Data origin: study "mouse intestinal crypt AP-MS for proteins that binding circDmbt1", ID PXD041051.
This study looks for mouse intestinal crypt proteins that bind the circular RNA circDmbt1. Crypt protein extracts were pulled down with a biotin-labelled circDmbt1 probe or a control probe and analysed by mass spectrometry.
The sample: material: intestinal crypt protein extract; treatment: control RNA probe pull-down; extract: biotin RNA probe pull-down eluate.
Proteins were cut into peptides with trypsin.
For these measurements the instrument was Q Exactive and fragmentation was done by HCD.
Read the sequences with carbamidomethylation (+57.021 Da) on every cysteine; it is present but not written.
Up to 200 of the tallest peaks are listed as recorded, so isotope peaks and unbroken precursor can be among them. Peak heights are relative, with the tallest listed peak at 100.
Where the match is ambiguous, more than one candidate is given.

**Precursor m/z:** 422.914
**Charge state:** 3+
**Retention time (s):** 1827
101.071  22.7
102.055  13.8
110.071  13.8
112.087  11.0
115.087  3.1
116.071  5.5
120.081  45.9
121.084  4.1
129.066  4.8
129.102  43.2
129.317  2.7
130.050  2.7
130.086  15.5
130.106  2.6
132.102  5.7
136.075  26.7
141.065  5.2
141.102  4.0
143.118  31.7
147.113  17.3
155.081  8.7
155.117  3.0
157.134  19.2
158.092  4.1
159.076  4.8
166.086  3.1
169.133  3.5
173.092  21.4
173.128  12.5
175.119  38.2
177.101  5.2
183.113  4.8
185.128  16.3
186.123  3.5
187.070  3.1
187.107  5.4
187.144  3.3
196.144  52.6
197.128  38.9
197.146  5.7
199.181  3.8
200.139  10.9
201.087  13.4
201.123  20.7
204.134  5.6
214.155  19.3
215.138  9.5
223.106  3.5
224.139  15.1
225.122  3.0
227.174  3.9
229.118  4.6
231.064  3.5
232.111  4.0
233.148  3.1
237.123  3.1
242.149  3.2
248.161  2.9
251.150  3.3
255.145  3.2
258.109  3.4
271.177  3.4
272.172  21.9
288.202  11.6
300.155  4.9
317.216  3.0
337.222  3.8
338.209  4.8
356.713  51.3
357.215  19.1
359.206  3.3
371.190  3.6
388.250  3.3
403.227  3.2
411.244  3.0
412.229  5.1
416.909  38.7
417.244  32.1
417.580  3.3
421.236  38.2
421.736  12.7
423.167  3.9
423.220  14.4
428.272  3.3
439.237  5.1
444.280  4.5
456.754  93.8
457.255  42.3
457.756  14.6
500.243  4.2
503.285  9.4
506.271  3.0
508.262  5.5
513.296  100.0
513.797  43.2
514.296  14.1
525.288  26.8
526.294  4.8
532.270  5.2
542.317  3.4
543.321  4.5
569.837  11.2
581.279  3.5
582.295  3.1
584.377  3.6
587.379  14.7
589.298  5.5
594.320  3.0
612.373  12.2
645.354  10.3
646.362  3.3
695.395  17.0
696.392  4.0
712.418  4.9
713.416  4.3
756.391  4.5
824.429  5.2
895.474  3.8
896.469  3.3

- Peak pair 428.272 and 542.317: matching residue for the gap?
  It works out to 114.045, which fits asparagine (N) (residue mass 114.043).

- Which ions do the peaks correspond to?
  175.119 y1
272.172 y2
428.272 y3
542.317 y4
712.418 y6
356.713 y6^2+
421.236 y7^2+
456.754 y8^2+
513.296 y9^2+
569.837 y10^2+
242.149 b2
158.092 y1-NH3
255.145 y2-NH3
411.244 y3-NH3
525.288 y4-NH3
695.395 y6-NH3
824.429 y7-NH3
412.229 y7-H2O^2+
895.474 y8-NH3
224.139 b2-H2O
225.122 b2-NH3
337.222 b3-H2O
338.209 b3-NH3
594.320 b6-H2O
101.071 a1
214.155 a2
416.909 parent-H2O^3+
157.134 int LA-CO
159.076 int EG-CO
173.092 int AE-CO
185.128 int LA
187.070 int EG
199.181 int LL-CO
201.087 int AE
227.174 int LL
258.109 int AEG
300.155 int EGI
371.190 int LAEG
102.055 immonium E
112.087 immonium R-NH3
357.215 y6^2+ iso1
417.244 parent-H2O^3+ iso1
417.580 parent-H2O^3+ iso2
421.736 y7^2+ iso1
457.255 y8^2+ iso1
457.756 y8^2+ iso2
513.797 y9^2+ iso1
514.296 y9^2+ iso2
526.294 y4-NH3 iso1
696.392 y6-NH3 iso1
713.416 y6 iso1

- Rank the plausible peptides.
  QLLAEGINRPR
Match probability: 0.99
Other contenders: none close

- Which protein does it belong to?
  DNA topoisomerase 3-beta-1 (Top3b, Q9Z321), residues 369 to 379.